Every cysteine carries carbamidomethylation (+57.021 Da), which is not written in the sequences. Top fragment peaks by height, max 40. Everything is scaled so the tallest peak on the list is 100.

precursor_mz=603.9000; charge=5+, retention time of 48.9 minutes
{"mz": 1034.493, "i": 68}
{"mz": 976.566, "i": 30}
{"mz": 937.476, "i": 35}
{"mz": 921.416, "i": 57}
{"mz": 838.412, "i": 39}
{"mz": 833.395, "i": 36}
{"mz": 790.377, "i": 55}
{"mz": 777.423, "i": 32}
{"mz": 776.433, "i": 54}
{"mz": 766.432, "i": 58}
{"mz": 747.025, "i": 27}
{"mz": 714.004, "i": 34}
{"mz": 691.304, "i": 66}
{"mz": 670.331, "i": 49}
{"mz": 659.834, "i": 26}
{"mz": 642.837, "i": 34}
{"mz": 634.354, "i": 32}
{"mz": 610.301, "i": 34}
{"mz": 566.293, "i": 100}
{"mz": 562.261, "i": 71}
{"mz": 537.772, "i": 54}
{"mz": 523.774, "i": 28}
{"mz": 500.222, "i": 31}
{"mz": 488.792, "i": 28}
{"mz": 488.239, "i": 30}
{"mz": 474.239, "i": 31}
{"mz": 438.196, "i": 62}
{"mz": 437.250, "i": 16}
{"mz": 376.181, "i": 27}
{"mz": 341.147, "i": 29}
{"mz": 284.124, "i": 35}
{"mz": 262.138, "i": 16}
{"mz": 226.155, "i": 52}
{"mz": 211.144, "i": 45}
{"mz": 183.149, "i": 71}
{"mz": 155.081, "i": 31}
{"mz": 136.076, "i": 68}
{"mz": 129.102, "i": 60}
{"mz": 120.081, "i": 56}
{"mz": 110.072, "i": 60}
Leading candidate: KPGPGEPLVFGK(ac)TFTDHMLMVEWNDK, moderate, 75% / (ac)-KPGPGEPLVFGKTFTDHMLMVEWNDK, very low, 10%
Too few site-determining ions to place the modification firmly.
Protein: Branched-chain-amino-acid aminotransferase, mitochondrial (BCAT2, O15382)
Position in protein: 48-73
Fragment assignments under the best match:
- 110.072: imm. H
- 120.081: imm. F
- 129.102: y(1)-H2O
- 226.155: b(2)
- 262.138: y(2)
- 284.124: int(PGE)
- 341.147: int(GPGE)
- 376.181: y(3)
- 437.250: b(5)
- 438.196: int(PGPGE)
- 562.261: y(4)
- 566.293: b(6)
- 691.304: y(5)
- 776.433: b(8)
- 790.377: y(6)
- 921.416: y(7)
- 1034.493: y(8)

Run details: This sample is of Homo sapiens origin. Protease: trypsin. Ion dissociation was performed by HCD.